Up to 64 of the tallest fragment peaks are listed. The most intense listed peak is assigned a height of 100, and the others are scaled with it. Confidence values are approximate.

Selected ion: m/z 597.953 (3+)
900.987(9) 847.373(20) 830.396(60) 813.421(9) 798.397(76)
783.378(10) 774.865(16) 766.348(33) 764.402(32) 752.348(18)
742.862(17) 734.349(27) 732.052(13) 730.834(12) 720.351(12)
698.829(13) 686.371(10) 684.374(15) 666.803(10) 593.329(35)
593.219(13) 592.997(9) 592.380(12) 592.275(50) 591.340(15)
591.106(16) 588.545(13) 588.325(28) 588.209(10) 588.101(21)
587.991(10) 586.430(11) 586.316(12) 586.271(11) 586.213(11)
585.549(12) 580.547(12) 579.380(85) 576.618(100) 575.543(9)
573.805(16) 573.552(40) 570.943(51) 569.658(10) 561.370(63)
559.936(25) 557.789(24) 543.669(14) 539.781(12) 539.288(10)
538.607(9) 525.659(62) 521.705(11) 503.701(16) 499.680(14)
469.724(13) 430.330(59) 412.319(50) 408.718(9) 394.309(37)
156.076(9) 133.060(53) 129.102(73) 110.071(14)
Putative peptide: VM(ox)REWEEAERQAKN
ID confidence: 0.90
Calculated mass: 1790.8370 Da
Share of listed intensity explained: 22%
Backbone bonds with an ion: 6 of 13
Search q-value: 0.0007
Protein: Amyloid-beta precursor protein (APP, P05067)
Protein positions: 409-422
Residues the ladder does not order: V1-E6, A8-R10
Assigned peaks:
900.987(9)(?) 847.373(20)(b6) 830.396(60)(b13^2) 813.421(9)(?) 798.397(76)(?)
783.378(10)(b6-CH4SO) 774.865(16)(?) 766.348(33)(b12^2) 764.402(32)(?) 752.348(18)(?)
742.862(17)(?) 734.349(27)(?) 732.052(13)(?) 730.834(12)(b11^2) 720.351(12)(?)
698.829(13)(?) 686.371(10)(?) 684.374(15)(?) 666.803(10)(b10^2) 593.329(35)(?)
593.219(13)(?) 592.997(9)(?) 592.380(12)(?) 592.275(50)(prec-NH3^3) 591.340(15)(?)
591.106(16)(?) 588.545(13)(?) 588.325(28)(?) 588.209(10)(?) 588.101(21)(?)
587.991(10)(?) 586.430(11)(?) 586.316(12)(?) 586.271(11)(?) 586.213(11)(?)
585.549(12)(?) 580.547(12)(?) 579.380(85)(?) 576.618(100)(prec-CH4SO^3) 575.543(9)(?)
573.805(16)(?) 573.552(40)(?) 570.943(51)(?) 569.658(10)(?) 561.370(63)(?)
559.936(25)(?) 557.789(24)(?) 543.669(14)(?) 539.781(12)(?) 539.288(10)(?)
538.607(9)(?) 525.659(62)(?) 521.705(11)(?) 503.701(16)(?) 499.680(14)(?)
469.724(13)(?) 430.330(59)(?) 412.319(50)(?) 408.718(9)(y7^2) 394.309(37)(?)
156.076(9)(?) 133.060(53)(y1) 129.102(73)(?) 110.071(14)(?)

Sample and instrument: Taxon: Homo sapiens. Which protease was used? None; the peptides were measured undigested. These are HCD spectra acquired on LTQ Orbitrap.